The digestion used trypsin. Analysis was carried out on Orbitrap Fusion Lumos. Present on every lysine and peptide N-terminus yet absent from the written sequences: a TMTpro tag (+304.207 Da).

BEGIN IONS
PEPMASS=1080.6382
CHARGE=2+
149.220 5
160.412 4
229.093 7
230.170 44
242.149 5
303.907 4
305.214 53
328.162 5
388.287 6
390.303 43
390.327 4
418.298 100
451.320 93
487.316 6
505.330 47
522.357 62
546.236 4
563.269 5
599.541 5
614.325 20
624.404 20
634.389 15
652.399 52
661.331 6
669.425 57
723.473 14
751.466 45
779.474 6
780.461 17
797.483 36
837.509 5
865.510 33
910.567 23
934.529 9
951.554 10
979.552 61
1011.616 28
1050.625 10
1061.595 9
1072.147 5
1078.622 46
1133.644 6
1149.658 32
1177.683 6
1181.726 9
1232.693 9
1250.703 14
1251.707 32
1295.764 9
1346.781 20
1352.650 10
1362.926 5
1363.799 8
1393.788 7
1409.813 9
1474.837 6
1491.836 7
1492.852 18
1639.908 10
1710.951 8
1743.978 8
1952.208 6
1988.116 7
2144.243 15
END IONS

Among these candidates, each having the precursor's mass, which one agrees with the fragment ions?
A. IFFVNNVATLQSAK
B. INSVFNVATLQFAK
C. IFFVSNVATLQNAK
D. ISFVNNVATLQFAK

It is D, ISFVNNVATLQFAK. Totals of matched b and y ions: 3 for A, 16 for B, 3 for C and 20 for D.

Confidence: 99%
Fragment annotation:
- internal NN, 229.093
- internal LQ, 242.149
- cleaved tag, 305.214
- internal VNN, 328.162
- a1, 390.303
- b1, 418.298
- y1, 451.320
- b2-H2O, 487.316
- b2, 505.330
- y2, 522.357
- a3, 624.404
- b3-H2O, 634.389
- b3, 652.399
- y3, 669.425
- a4, 723.473
- b4, 751.466
- y4-H2O, 779.474
- y4-NH3, 780.461
- y4, 797.483
- a5, 837.509
- b5, 865.510
- y5, 910.567
- a6, 951.554
- b6, 979.552
- y6, 1011.616
- a7, 1050.625
- b7-NH3, 1061.595
- b7, 1078.622
- b8, 1149.658
- y8, 1181.726
- b9-H2O, 1232.693
- b9, 1250.703
- y9, 1295.764
- b10, 1363.799
- y10, 1409.813
- b11, 1491.836